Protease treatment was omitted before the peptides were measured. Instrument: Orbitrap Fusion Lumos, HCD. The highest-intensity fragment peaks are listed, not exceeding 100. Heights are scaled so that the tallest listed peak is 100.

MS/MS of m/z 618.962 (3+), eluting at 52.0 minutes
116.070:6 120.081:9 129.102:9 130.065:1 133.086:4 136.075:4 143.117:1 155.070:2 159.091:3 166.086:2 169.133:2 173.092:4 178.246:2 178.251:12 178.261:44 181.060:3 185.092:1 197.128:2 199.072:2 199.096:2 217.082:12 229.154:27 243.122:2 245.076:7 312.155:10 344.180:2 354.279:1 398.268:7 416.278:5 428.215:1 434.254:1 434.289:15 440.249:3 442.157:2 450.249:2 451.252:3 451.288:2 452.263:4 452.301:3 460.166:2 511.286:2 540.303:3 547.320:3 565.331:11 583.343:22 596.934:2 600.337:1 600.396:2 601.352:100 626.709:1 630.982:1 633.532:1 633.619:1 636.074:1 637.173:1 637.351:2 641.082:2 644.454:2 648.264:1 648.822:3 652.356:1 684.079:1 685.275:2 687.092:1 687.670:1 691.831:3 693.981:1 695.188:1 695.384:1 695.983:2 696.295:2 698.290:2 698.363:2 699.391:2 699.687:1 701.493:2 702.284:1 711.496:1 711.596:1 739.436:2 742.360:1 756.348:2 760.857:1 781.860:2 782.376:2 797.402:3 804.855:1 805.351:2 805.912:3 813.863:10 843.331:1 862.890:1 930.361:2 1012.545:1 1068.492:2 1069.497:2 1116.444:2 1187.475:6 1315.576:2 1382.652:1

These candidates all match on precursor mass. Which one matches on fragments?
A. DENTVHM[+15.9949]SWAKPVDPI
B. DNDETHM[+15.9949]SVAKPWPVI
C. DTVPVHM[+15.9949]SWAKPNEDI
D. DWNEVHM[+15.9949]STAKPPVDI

Selected: A, DENTVHM[+15.9949]SWAKPVDPI. b and y ion matches: 18 for A, 2 for B, 2 for C and 5 for D.

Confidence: confident
Peak labels: 229.15 (y2), 217.08 (a2), 813.86 (b14^2), 312.16 (int. PVD), 245.08 (b2), 1187.48 (b10), 540.30 (y5), 648.82 (y11^2), 805.91 (y14^2), 440.25 (int. KPVD), 159.09 (Imm-W), 739.44 (y7), 344.18 (y3), 805.35 (b14-NH3^2), 756.35 (b13^2), 460.17 (b4), 442.16 (b4-H2O), 930.36 (b8), 1116.44 (b9), 1315.58 (b11), 696.30 (b6), 698.36 (y12^2), 804.86 (b14-H2O^2), 1012.55 (y9), 843.33 (b7)